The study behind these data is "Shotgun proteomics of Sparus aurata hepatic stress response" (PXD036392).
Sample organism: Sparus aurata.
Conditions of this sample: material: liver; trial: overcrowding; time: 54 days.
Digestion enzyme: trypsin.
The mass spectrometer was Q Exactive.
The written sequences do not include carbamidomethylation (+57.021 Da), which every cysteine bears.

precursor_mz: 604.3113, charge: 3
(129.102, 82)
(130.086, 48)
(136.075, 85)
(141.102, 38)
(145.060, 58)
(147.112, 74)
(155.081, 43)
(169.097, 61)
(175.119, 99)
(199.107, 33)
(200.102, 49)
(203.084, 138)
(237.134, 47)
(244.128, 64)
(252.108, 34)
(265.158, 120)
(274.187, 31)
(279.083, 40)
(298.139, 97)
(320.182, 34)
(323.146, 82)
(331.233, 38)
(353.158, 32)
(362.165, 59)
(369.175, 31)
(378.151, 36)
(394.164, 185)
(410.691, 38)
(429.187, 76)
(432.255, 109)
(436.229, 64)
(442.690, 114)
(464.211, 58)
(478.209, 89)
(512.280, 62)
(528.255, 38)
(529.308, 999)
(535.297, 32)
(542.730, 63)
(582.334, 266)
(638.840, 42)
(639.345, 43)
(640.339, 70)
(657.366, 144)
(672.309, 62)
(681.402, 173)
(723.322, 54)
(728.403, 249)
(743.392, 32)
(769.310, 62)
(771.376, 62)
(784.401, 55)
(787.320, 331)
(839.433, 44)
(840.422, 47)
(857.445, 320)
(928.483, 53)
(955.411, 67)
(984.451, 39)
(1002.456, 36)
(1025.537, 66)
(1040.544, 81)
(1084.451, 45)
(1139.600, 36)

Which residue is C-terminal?
Lysine (K).

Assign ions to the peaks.
129.102 → y1-H2O
130.086 → y1-NH3
136.075 → imm(Y)
145.060 → b2
147.112 → y1
244.128 → b3
252.108 → internal GGH
323.146 → internal GGHA
331.233 → y3
429.187 → internal YQH
528.255 → internal VYQH
582.334 → y6
638.840 → y13²⁺
639.345 → y13²⁺ isotope
672.309 → b6
681.402 → y7
771.376 → b7
784.401 → y15²⁺
984.451 → b10-H2O
1002.456 → b10
1040.544 → y11

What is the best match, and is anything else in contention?
SGVYQHVSGSQVGGHAIK
How sure: very strong
Lower-ranked matches: none in contention
Probable second peptide in the scan: M(ox)MVGHTNPAEAQPGTVR (3+), giving y1 175.119, y2 274.187, b2 279.083, b3 378.151, y4 432.255, y5 529.308, y6 657.366, y7 728.403, b7 787.320, y8 857.445, y9 928.483, b9 955.411, y10 1025.537, b10 1084.451